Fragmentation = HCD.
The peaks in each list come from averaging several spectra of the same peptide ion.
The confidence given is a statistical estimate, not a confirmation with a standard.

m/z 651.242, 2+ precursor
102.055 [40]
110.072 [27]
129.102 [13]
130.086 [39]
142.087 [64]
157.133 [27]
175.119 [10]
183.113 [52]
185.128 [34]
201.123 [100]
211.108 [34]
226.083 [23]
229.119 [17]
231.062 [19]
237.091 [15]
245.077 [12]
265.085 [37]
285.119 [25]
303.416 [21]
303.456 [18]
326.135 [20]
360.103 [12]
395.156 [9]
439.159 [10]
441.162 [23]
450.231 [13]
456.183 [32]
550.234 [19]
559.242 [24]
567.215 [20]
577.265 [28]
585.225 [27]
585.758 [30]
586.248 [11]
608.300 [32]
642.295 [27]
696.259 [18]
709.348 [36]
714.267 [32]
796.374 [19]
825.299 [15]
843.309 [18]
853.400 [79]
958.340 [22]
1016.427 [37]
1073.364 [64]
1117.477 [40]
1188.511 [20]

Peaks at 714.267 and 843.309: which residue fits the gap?
Difference 129.042, in line with glutamate (E) (residue mass 129.043).

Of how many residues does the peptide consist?
The peptide has 11 residues.

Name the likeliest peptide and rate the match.
EVDDEEEGNHE (prob. 0.99)

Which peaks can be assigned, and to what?
| m/z | ion |
|---|---|
| 102.055 | a1 |
| 110.072 | immonium H |
| 201.123 | a2 |
| 211.108 | b2-H2O |
| 229.119 | b2 |
| 285.119 | y2 |
| 326.135 | b3-H2O |
| 360.103 | internal DDE |
| 439.159 | y4-NH3 |
| 441.162 | b4-H2O |
| 456.183 | y4 |
| 567.215 | y5-H2O |
| 585.225 | y5 |
| 696.259 | y6-H2O |
| 714.267 | y6 |
| 825.299 | y7-H2O |
| 843.309 | y7 |
| 958.340 | y8 |
| 1073.364 | y9 |

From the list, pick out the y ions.
y2, y4, y5, y6, y7, y8 and y9.

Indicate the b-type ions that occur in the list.
b2.

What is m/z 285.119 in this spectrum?
m/z 285.119 = y2; the last 2 residues (HE), charge 1+.